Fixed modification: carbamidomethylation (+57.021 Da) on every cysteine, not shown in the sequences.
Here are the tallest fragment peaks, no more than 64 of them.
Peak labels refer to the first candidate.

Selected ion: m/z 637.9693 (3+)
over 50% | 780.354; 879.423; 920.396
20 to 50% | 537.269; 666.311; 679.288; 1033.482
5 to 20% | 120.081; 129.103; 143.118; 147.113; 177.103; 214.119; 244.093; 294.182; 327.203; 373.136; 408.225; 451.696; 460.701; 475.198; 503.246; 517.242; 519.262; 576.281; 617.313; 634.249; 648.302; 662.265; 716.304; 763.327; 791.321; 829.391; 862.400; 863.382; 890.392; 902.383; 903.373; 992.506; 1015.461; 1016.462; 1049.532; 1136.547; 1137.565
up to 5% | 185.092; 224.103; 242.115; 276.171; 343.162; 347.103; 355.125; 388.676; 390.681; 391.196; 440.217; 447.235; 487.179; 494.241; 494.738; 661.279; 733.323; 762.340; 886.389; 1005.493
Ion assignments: 147.113 y1 +K; 294.182 y2 +F; 408.225 y3 +N; 537.269 y4 +E; 666.311 y5 +E; 780.354 y6 +N; 390.681 y6^2; 879.423 y7 +V; 440.217 y7^2; 992.506 y8 +I; 1049.532 y9 +G; 617.313 y11^2 +PS; 276.171 b2 +FK; 519.262 b4 +NE; 679.288 b5 +C; 388.676 b6^2 +P; 863.382 b7 +S; 920.396 b8 +G; 460.701 b8^2; 1033.482 b9 +I; 517.242 b9^2; 129.103 y1-H2O; 391.196 y3-NH3; 648.302 y5-H2O; 762.340 y6-H2O; 763.327 y6-NH3; 862.400 y7-NH3; 661.279 b5-H2O; 662.265 b5-NH3; 902.383 b8-H2O; 903.373 b8-NH3; 451.696 b8-H2O^2; 1015.461 b9-H2O; 1016.462 b9-NH3; 185.092 internal PS; 214.119 internal VN; 224.103 internal PSG-H2O; 242.115 internal PSG; 244.093 internal NE; 327.203 internal IVN; 343.162 internal VNE; 355.125 internal NEE-H2O; 373.136 internal NEE; 487.179 internal NEEN; 120.081 F immonium
Top candidate: FKNECPSGIVNEENFK
Estimated confidence: 0.98
Next best: none close
Elemental formula: C83H126N22O28S | Precursor mass error: +1.5 ppm | Cleavages seen: 13 of 15 | Protein match: A-type potassium channel modulatory protein KCNIP2 (KCNIP2, Q9NS61) | Precursor neutral mass: 1910.886 Da

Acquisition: The sample comes from Homo sapiens. Acquired with HCD fragmentation.